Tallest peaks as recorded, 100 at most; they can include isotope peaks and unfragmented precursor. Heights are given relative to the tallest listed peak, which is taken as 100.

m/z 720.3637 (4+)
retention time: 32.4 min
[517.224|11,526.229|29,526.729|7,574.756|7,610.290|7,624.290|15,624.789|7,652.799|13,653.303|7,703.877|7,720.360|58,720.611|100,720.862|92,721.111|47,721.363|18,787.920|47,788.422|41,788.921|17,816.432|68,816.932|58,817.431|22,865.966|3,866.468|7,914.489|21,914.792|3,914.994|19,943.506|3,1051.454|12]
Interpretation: HGN(deam)RGETGPSGPVGPAGAVGPRGPSGPQ(deam)GIR
Match probability: 0.50
Observed mass: 2877.426 Da
Peak identities:
720.61	parent⁴⁺ 13C
720.86	parent⁴⁺ 13C2
816.43	y18²⁺
816.93	y18²⁺ 13C
720.36	parent⁴⁺
787.92	y17²⁺
721.11	parent⁴⁺ 13C3
788.42	y17²⁺ 13C
526.23	b11²⁺
817.43	y18²⁺ 13C2
914.49	y20²⁺
914.99	y20²⁺ 13C
788.92	y17²⁺ 13C2
624.29	b13²⁺
652.80	b14²⁺
1051.45	b11
517.22	b11-H2O²⁺
526.73	b11²⁺ 13C
574.76	b12²⁺
703.88	y15²⁺
653.30	b14²⁺ 13C
624.79	b13²⁺ 13C
865.97	y19²⁺

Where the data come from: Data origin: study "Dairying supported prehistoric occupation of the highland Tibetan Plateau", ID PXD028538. Material from Homo sapiens was analysed. Calculus demineralized in EDTA, SP3 protocol (GuHCl, TCEP, CAA, magnetic beads), trypsin digestion, C18 StageTip desalting; nanoACQUITY C18 HSS T3 nanoLC, Q Exactive DDA top-12 HCD, positive mode. enzyme=trypsin. The instrument was Q Exactive.